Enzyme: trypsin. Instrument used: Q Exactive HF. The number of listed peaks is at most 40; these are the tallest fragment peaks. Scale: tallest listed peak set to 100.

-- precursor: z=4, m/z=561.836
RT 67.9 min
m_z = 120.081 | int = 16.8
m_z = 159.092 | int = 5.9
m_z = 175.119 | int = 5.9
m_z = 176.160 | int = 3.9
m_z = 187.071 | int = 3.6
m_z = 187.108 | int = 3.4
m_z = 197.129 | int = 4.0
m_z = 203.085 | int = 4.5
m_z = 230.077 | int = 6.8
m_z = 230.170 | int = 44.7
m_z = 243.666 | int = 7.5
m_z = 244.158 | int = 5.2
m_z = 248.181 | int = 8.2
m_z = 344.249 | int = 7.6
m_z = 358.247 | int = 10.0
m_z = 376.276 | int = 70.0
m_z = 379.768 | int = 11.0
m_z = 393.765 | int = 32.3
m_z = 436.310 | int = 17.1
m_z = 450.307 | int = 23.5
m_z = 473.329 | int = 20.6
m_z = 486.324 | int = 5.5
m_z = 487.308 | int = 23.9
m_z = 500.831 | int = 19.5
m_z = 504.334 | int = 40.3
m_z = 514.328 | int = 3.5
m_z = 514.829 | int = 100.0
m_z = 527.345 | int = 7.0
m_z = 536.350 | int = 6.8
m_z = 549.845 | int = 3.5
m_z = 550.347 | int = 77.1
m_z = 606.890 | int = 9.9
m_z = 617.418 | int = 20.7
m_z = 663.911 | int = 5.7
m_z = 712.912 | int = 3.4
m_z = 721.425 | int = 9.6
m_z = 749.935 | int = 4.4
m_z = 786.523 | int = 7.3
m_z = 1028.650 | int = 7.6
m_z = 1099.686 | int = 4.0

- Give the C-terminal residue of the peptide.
  Lysine (K).

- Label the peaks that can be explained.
  * 376.276 = y1
* 504.334 = y2
* 617.418 = y3
* 358.247 = b3++
* 786.523 = b4
* 393.765 = b4++
* 450.307 = b5++
* 1028.650 = b6
* 514.829 = b6++
* 1099.686 = b7
* 550.347 = b7++
* 606.890 = b8++
* 663.911 = b9++
* 721.425 = b10++
* 749.935 = b11++
* 486.324 = y2-H2O
* 487.308 = y2-NH3
* 244.158 = y2-NH3++
* 712.912 = b10-NH3++
* 187.071 = int. GE
* 230.077 = int. ND
* 230.170 = intact tag

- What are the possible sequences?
  * (tmt)-K(tmt)GAAIEALNDGELQK(tmt) - 99%

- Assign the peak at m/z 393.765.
  The m/z 393.765 peak is b4++, meaning the first 4 residues (KGAA), charge 2+.

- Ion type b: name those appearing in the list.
  b3, b4, b5, b6, b7, b8, b9, b10 and b11.